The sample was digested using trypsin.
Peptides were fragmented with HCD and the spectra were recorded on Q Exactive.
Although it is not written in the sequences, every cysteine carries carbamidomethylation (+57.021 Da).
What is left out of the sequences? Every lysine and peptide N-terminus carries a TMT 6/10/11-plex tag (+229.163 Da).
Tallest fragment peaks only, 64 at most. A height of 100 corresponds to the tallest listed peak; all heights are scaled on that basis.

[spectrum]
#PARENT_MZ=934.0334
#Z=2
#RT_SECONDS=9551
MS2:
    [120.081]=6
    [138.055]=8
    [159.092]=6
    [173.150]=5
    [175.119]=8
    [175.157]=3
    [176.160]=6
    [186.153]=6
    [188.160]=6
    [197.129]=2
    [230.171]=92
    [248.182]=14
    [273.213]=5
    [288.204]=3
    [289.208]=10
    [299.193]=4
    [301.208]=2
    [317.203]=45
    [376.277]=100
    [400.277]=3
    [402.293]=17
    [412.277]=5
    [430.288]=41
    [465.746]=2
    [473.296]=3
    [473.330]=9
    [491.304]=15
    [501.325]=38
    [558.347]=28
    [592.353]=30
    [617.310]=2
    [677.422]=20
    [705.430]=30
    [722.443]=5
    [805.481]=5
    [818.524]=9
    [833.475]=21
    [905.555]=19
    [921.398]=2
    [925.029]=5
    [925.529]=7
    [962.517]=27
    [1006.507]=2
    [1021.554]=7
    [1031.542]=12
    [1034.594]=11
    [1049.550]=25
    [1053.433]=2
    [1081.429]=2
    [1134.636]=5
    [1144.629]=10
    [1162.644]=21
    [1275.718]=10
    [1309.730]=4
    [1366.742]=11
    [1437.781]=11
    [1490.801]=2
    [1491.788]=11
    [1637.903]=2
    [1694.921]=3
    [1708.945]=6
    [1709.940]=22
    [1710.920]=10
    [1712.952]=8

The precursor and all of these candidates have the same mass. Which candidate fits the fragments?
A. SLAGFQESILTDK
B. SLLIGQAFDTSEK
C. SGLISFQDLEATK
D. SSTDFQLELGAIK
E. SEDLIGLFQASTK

A

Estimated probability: 0.99
Fragment matches:
ion	m/z
y1	376.277
y2	491.304
y3	592.353
y4	705.430
y5	818.524
y6	905.555
y7	1034.594
y9	1309.730
y10	1366.742
y11	1437.781
b1	317.203
b2	430.288
b3	501.325
b4	558.347
b6	833.475
b7	962.517
b8	1049.550
b9	1162.644
b10	1275.718
b12	1491.788
y2-H2O	473.296
b2-H2O	412.277
b8-H2O	1031.542
b9-H2O	1144.629
a1	289.208
a2	402.293
a3	473.330
a6	805.481
a8	1021.554
a9	1134.636
parent-H2O 2+	925.029
parent-NH3 2+	925.529
imm F	120.081
intact tag	230.171